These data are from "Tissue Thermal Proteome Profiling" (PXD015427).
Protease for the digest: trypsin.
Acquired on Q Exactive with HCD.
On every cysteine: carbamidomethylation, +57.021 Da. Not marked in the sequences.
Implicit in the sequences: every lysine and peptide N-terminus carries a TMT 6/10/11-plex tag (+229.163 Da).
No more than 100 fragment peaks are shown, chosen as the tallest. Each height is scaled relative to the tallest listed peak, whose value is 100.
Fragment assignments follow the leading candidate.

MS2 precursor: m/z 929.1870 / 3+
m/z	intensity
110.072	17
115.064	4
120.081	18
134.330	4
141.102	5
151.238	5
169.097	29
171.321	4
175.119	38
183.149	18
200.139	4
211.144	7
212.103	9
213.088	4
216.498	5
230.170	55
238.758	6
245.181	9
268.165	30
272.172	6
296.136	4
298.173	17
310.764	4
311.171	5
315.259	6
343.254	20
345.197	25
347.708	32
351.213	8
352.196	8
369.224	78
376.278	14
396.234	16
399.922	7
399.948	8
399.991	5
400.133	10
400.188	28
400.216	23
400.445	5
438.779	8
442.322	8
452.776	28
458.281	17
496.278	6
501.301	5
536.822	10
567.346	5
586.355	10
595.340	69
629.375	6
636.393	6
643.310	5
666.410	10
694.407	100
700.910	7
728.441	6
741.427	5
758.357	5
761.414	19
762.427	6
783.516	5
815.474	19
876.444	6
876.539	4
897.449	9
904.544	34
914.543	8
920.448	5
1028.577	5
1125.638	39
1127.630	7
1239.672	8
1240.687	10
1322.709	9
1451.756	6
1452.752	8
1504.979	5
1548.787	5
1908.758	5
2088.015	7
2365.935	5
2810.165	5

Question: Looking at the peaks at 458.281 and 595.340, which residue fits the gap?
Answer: The distance between the peaks is 137.059, which fits the residue mass of histidine (H), 137.059.

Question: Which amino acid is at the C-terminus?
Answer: R (arginine).

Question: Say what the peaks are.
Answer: 175.119 y_1+ +R, 272.172 y_2+ +P, 369.224 y_3+ +P, 629.375 y_5+ +FI, 728.441 y_6+ +V, 815.474 y_7+ +S, 914.543 y_8+ +V, 1125.638 y_10+ +PN, 1239.672 y_11+ +N, 345.197 b_1+ +D, 458.281 b_2+ +L, 595.340 b_3+ +H, 298.173 b_3++, 694.407 b_4+ +V, 347.708 b_4++, 396.234 b_5++ +P, 904.544 b_6+ +I, 452.776 b_6++, 501.301 b_7++ +P, 536.822 b_8++ +A, 586.355 b_9++ +V, 351.213 y_3-H2O+, 352.196 y_3-NH3+, 1451.756 y_13-CH4SO+, 567.346 a_3+, 666.410 a_4+, 141.102 internal PA-CO, 169.097 internal PA, 183.149 internal PI-CO, 211.144 internal PI, 212.103 internal NP, 268.165 internal PAV, 311.171 internal PNV, 400.216 internal NVSV, 496.278 internal PAVVE, 643.310 internal PAVVEM[+15.9949], 110.072 immonium H, 120.081 immonium F, 230.170 intact tag, 1452.752 y_13-CH4SO+ isotope

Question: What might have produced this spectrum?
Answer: DLHVPIPAVVEM[+15.9949]NPNVSVFIPPR
P(correct): 90%

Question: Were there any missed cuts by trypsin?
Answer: Missed cleavages: none.

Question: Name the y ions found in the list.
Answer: y1, y2, y3, y5, y6, y7, y8, y10 and y11.